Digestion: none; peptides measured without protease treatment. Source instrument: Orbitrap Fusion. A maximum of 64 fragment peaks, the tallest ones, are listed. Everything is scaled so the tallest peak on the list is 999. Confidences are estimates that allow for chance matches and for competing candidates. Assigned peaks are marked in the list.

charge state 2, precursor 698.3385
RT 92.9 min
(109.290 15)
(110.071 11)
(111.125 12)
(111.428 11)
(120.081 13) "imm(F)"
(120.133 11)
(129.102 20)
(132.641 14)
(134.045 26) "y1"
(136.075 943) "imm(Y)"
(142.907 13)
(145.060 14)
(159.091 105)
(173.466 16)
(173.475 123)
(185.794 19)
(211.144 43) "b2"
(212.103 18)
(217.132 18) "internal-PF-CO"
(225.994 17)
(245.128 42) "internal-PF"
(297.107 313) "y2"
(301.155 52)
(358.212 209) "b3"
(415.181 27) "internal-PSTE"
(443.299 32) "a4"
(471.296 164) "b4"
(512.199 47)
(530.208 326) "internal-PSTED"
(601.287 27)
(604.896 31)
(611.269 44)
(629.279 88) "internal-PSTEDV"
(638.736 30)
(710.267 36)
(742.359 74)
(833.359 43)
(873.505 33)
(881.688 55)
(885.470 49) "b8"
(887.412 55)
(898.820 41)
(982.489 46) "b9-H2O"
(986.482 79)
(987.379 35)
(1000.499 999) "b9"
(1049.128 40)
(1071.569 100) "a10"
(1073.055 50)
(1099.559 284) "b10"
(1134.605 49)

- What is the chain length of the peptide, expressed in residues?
  Peptide length = 12 residues.

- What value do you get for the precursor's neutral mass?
  1394.662 Da = 2 × (m/z − 1.00728).

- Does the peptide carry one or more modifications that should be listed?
  Nope.

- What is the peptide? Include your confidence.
  LPFLPSTEDVYD [99%]